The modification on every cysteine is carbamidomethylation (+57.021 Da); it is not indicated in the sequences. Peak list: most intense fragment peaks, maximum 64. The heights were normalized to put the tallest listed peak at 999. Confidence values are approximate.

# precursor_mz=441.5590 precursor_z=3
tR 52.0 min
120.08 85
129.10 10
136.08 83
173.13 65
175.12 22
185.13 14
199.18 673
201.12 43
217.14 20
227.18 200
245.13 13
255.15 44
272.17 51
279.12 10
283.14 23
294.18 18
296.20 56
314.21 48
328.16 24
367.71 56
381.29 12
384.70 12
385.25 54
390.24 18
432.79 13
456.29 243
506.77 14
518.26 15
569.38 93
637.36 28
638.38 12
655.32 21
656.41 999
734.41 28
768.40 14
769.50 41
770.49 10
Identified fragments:
- 175.12: y1+
- 518.26: y4+
- 655.32: y5+
- 328.16: y5++
- 768.40: y6+
- 384.70: y6++
- 506.77: y8++
- 283.14: a2+
- 120.08: immonium F
- 136.08: immonium Y
Best hit: YFMLLHVEDR - 90%
Precursor error: +4.7 ppm | Bond coverage: 5 of 9 | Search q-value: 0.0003 | Measured neutral mass: 1321.655 Da | Residues whose order the peaks leave open: Y1-F2, M3-L4, V7-D9

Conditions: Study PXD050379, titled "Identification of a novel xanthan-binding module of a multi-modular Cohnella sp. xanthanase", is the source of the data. Organism of origin: Cohnella sp. The sample: strain: 56 VKM B-36720; genome: JAZDQE000000000; material: culture supernatant (secretome); extract: in-gel tryptic digest. The digesting enzyme was trypsin. Instrument: Q Exactive HF, HCD.